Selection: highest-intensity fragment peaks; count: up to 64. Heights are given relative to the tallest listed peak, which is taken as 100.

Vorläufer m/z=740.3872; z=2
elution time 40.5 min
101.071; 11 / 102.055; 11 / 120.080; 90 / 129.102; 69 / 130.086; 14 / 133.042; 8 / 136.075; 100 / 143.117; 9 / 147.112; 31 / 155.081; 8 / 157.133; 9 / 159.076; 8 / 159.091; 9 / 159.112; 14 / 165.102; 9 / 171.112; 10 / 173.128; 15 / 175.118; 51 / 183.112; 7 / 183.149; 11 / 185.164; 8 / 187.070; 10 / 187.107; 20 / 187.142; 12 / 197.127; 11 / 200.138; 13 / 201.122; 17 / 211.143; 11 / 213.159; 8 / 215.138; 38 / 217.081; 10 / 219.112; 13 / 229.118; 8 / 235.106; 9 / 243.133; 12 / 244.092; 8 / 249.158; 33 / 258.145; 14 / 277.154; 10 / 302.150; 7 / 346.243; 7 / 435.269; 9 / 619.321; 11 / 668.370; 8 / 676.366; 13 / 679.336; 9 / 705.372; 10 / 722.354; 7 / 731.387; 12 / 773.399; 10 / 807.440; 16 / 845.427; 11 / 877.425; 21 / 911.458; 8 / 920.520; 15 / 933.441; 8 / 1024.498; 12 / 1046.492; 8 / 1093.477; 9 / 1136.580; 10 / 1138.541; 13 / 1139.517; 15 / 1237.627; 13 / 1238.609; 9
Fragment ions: y1+ (175.118); y3+ (435.269); y5+ (679.336); y6+ (807.440); y7+ (920.520); y9+ (1136.580); y10+ (1237.627); y10++ (619.321); b2+ (243.133); a1+ (102.055); a2+ (215.138); p-H2O++ (731.387); immonium F (120.080)
Sequences that fit:
  ELTSELKEN(deam)FIR (high)
Formula: C65H106N16O23
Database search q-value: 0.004
Order not shown by the fragments: E1-L2, S4-E5, E8-N9, F10-I11

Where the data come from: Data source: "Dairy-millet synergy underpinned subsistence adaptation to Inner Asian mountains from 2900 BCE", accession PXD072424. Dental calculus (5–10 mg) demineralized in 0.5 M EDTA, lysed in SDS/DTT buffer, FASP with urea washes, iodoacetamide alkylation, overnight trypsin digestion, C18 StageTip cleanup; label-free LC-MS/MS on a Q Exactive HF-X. The sample: organism: Homo sapiens; material: dental calculus; extract: EDTA demineralization, FASP tryptic digest. The protein sample was treated with trypsin for digestion.